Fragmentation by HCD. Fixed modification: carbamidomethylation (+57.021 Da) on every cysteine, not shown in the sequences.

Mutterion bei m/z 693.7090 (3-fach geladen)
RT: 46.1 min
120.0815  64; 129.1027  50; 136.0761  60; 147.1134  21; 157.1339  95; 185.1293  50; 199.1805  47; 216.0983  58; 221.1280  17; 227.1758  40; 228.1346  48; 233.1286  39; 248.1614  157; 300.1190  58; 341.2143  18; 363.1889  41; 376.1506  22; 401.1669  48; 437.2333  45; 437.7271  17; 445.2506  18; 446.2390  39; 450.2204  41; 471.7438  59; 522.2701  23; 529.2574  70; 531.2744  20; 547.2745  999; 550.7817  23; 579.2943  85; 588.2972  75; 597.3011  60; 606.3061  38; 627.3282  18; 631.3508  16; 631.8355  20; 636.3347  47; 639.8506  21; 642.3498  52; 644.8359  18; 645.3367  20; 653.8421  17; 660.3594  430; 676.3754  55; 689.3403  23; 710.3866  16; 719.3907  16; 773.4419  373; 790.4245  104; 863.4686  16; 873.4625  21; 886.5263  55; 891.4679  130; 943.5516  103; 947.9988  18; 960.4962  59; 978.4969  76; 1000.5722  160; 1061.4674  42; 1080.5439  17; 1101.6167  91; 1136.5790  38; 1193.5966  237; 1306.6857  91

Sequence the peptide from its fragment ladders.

A precursor at m/z 693.7090 with charge 3+ means a neutral mass of 2078.105 Da.

Series: y; read from: C-terminus; start: water plus a proton (19.018):
y1 147.1134: +128.0956 = K
y2 248.1614: +101.0480 = T
y3 363.1889: +115.0275 = D
y4 450.2204: +87.0315 = S
y5 547.2745: +97.0541 = P
y6 660.3594: +113.0849 = L/I
y7 773.4419: +113.0825 = L/I
y8 886.5263: +113.0844 = L/I
y9 943.5516: +57.0253 = G
y10 1000.5722: +57.0206 = G
y11 1101.6167: +101.0445 = T
Taking the last y ion from MH+ leaves 977.50 = a gap that this step does not resolve

b fragments, read from the N-terminus, starting with one proton (1.007):
b(n) 676.3754: +675.3681 = a gap that this step does not resolve
b(n) 790.4245: +114.0491 = N
b(n) 891.4679: +101.0434 = T
b(n) 978.4969: +87.0290 = S
b(n) 1136.5790: +158.0821 = a gap consistent with A + S, or G + T
b(n) 1193.5966: +57.0176 = G
b(n) 1306.6857: +113.0891 = L/I

Together the steps give [675.3681]NTSTGGLLLPSDTK, with each open stretch written as its mass. Leu and Ile weigh the same, so both are written L.

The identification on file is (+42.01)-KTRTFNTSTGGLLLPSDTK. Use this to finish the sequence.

- (+42.01)-KTRTF: calculated 675.370, observed 675.3681
Calculated mass 2078.101 Da; observed 2078.105 Da.

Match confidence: 0.95
Assignments: [(147.1134, "y1 +K"), (248.1614, "y2 +T"), (363.1889, "y3 +D"), (450.2204, "y4 +S"), (547.2745, "y5 +P"), (660.3594, "y6 +L"), (773.4419, "y7 +L"), (886.5263, "y8 +L"), (943.5516, "y9 +G"), (1000.5722, "y10 +G"), (1101.6167, "y11 +T"), (676.3754, "b5"), (790.4245, "b6 +N"), (891.4679, "b7 +T"), (446.2390, "b7^2"), (978.4969, "b8 +S"), (1136.5790, "b10 +TG"), (1193.5966, "b11 +G"), (597.3011, "b11^2"), (1306.6857, "b12 +L"), (653.8421, "b12^2"), (710.3866, "b13^2 +L"), (129.1027, "y1-H2O"), (642.3498, "y6-H2O"), (873.4625, "b7-H2O"), (437.2333, "b7-H2O^2"), (437.7271, "b7-NH3^2"), (960.4962, "b8-H2O"), (531.2744, "b9-H2O^2"), (588.2972, "b11-H2O^2"), (644.8359, "b12-H2O^2"), (645.3367, "b12-NH3^2"), (199.1805, "int(LL-CO)"), (216.0983, "int(NT)"), (227.1758, "int(LL)"), (228.1346, "int(GGL)"), (300.1190, "int(PSD)"), (401.1669, "int(PSDT)"), (120.0815, "imm. F")]